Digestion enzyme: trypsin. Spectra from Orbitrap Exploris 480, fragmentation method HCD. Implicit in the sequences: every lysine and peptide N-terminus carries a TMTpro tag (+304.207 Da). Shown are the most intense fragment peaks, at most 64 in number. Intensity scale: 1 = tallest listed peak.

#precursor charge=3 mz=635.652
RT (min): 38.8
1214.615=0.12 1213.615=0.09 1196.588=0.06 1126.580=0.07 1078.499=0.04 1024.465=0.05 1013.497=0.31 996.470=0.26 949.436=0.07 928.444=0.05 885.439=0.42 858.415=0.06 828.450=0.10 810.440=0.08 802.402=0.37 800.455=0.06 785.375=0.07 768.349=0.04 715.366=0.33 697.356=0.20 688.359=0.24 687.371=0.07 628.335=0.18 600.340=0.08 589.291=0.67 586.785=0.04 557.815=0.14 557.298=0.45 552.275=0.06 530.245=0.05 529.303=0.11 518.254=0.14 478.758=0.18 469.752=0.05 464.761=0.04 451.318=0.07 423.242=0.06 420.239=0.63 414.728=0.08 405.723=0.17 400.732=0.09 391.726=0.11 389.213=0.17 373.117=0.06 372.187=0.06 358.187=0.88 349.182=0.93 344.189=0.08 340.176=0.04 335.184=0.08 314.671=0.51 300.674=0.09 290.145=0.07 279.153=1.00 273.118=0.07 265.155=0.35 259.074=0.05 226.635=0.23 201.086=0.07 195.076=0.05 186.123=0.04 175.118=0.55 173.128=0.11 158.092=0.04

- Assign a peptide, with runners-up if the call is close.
  DHASIQM[Oxidation]NVAEVDR
How sure: secure

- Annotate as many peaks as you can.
  158.092 → y1-NH3
175.118 → y1
201.086 → AE internal
273.118 → y2-NH3
279.153 → b2++
290.145 → y2
314.671 → b3++
349.182 → b4-H2O++
358.187 → b4++
372.187 → y3-NH3
389.213 → y3
405.723 → b5-H2O++
414.728 → b5++
420.239 → b1
469.752 → b6-H2O++
478.758 → b6++
518.254 → y4
529.303 → a2
530.245 → y9-H2O++
552.275 → b7++
557.298 → b2
586.785 → y10-H2O++
589.291 → y5
600.340 → a3
628.335 → b3
687.371 → a4
688.359 → y6
697.356 → b4-H2O
715.366 → b4
785.375 → y7-NH3
800.455 → a5
802.402 → y7
810.440 → b5-H2O
828.450 → b5
885.439 → y8-CH4SO
949.436 → y8
1013.497 → y9-CH4SO
1126.580 → y10-CH4SO
1213.615 → y11-CH4SO
1214.615 → y11-CH4SO 13C

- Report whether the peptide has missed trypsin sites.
  No missed sites.